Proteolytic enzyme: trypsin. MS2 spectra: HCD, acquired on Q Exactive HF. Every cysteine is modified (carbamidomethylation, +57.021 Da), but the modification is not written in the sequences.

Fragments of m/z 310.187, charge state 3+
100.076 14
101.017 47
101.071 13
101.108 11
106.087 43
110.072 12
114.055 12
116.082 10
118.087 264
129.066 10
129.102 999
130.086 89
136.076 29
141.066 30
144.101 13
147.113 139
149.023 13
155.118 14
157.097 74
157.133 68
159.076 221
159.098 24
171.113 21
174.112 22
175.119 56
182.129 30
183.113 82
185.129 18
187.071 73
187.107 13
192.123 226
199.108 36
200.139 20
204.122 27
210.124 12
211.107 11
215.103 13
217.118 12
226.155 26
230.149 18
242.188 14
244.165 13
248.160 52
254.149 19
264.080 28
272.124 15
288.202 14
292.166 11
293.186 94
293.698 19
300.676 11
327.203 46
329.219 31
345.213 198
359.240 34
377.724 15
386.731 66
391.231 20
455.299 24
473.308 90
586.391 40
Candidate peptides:
1. GVDAIKPTK [confident]
Modifications: none; Formula: C41H73N11O13; Calculated mass: 927.5389 Da; Share of listed intensity explained: 65%; Precursor neutral mass: 927.539 Da; Order taken from the database: G1-V2
Ions assigned: 147.11 -> y1 | 248.16 -> y2 | 345.21 -> y3 | 473.31 -> y4 | 586.39 -> y5 | 293.70 -> y5 2+ | 329.22 -> y6 2+ | 386.73 -> y7 2+ | 157.10 -> b2 | 272.12 -> b3 | 130.09 -> y1-NH3 | 230.15 -> y2-H2O | 327.20 -> y3-H2O | 455.30 -> y4-H2O | 377.72 -> y7-H2O 2+ | 129.10 -> a2 | 157.13 -> internal AI-CO | 159.08 -> internal DA-CO | 171.11 -> internal PT-CO | 185.13 -> internal AI | 187.07 -> internal DA | 187.11 -> internal VD-CO | 199.11 -> internal PT | 215.10 -> internal VD | 226.16 -> internal KP | 242.19 -> internal IK | 101.11 -> immonium K